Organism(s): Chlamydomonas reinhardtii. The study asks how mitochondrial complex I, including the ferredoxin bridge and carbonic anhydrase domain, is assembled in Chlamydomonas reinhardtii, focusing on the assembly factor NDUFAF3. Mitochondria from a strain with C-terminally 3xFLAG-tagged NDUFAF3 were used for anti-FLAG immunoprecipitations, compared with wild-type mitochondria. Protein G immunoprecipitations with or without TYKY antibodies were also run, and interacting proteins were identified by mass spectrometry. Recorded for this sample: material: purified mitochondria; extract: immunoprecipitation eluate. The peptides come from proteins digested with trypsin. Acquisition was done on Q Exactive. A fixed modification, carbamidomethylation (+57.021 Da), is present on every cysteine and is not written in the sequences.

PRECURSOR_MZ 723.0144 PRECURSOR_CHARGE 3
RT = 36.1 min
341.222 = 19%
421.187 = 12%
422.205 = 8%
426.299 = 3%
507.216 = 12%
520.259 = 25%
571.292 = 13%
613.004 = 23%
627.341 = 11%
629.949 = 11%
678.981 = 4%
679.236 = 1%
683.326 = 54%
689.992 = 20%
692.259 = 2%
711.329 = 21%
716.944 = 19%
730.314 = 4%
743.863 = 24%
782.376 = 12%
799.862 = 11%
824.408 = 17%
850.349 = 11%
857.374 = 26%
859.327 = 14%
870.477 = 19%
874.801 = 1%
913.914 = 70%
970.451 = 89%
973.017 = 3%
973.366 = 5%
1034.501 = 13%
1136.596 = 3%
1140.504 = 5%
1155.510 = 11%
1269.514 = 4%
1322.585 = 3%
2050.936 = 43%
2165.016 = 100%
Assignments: {"y3": 421.187, "y4": 520.259, "y5": 683.326, "y9": 1155.510, "y13²⁺": 799.862, "y14²⁺": 857.374, "y15²⁺": 913.914, "y16²⁺": 970.451, "y17²⁺": 1034.501, "y17³⁺": 689.992, "b3": 341.222, "b10²⁺": 571.292, "b14²⁺": 824.408, "y17-NH3": 2050.936, "int EDVY": 507.216}
Proposed peptide: VQLLDDAEKEEDVYVMDR 99%
Mods: none
Elemental formula: C92H147N23O35S
Monoisotopic mass: 2166.0151 Da
Intensity explained: 58%
Observed mass: 2166.021 Da
Residues the ladder does not order: D6-K9, E11-V13, M16-R18